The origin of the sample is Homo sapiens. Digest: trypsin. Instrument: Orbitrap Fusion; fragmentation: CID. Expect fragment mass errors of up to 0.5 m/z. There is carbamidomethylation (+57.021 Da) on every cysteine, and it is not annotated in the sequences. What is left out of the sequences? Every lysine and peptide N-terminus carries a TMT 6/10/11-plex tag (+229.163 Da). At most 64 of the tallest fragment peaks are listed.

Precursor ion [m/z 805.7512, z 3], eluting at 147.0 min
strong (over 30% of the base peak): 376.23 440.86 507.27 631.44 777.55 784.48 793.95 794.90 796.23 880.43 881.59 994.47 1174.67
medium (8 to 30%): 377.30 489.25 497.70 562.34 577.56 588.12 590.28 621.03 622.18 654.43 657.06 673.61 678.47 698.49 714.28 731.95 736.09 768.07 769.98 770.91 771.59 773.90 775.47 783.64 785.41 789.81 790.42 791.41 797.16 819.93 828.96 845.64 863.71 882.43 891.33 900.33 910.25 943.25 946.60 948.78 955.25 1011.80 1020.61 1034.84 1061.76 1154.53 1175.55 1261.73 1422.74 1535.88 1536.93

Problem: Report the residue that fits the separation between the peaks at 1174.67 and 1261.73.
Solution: The gap equals 87.06 and corresponds to serine (S), which has a residue mass of 87.03.

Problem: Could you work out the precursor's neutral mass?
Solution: By the relation M = (m/z − 1.00728) × 3, M is 2414.232 Da.

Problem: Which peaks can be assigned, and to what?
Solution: 376.23 -> y1, 377.30 -> y1 M+1, 440.86 -> y5++, 489.25 -> y2-H2O, 497.70 -> y6++, 507.27 -> y2, 588.12 -> b8++, 631.44 -> b9++, 654.43 -> y3, 698.49 -> b4, 845.64 -> b5, 880.43 -> y5, 946.60 -> b6, 955.25 -> b14++, 994.47 -> y6, 1020.61 -> b15++, 1154.53 -> y7, 1174.67 -> b8, 1175.55 -> b8 M+1, 1261.73 -> b9, 1535.88 -> b11

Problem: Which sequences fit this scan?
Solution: LLELFTDLSCNPEM[+15.9949]MK
Confidence: confident, 98%

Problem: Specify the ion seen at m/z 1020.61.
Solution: The peak at m/z 1020.61 is assigned to b15++, which represents the first 15 residues (LLELFTDLSCNPEMM), charge 2+.

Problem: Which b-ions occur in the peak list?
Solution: b4, b5, b6, b8, b9, b11, b14 and b15.